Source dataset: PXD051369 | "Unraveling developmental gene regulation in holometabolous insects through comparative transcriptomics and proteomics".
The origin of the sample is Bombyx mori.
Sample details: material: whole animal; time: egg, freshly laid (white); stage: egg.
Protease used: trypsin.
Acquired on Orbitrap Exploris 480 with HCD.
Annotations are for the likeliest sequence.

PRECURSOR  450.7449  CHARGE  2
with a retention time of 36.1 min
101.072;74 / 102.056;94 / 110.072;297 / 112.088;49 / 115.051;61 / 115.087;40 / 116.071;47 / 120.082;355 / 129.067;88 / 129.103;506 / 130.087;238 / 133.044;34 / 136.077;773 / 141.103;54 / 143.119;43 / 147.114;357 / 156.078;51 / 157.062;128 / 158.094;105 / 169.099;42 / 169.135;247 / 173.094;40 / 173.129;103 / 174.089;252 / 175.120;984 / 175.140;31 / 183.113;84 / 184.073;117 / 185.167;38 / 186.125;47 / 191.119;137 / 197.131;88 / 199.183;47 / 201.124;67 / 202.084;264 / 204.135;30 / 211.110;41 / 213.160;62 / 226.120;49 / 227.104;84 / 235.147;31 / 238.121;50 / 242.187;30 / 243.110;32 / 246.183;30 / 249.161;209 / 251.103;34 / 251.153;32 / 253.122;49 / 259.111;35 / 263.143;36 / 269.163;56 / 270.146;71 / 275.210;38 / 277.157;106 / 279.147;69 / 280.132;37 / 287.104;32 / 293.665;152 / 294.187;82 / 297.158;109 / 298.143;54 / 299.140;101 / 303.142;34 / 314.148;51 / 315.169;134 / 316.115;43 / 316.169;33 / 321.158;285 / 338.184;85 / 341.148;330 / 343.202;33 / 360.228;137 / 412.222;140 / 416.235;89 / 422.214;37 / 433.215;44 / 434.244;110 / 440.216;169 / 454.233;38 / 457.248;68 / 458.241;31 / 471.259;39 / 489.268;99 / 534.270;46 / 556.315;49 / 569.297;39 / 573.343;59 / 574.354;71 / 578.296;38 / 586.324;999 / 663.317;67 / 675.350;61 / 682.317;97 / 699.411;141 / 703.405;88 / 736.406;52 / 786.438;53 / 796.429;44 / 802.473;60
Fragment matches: 102.056 is immonium E, 129.103 is y1-H2O, 130.087 is y1-NH3, 147.114 is y1, 174.089 is a2, 184.073 is b2-H2O, 202.084 is b2, 246.183 is y2, 293.665 is y5++, 297.158 is b3-H2O, 298.143 is b3-NH3, 315.169 is b3, 341.148 is internal-PEN, 343.202 is y3-NH3, 360.228 is y3, 412.222 is b4, 440.216 is internal-PENV, 454.233 is internal-LPEN, 471.259 is y4-H2O, 489.268 is y4, 569.297 is y5-NH3, 586.324 is y5, 699.411 is y6, 786.438 is y7
Match: NSLPENVK
Reliability: confident, 99%
PTMs: none; Chemical formula: C38H65N11O14; Calculated monoisotopic mass: 899.4712 Da; Mass error: +4.4 ppm; Matched intensity: 39%; From protein: Eukaryotic translation initiation factor 6 (733105, Q1HQ59); Taxon: Bombyx mori; Precursor neutral mass: 899.475 Da; Stretches of unproven order: none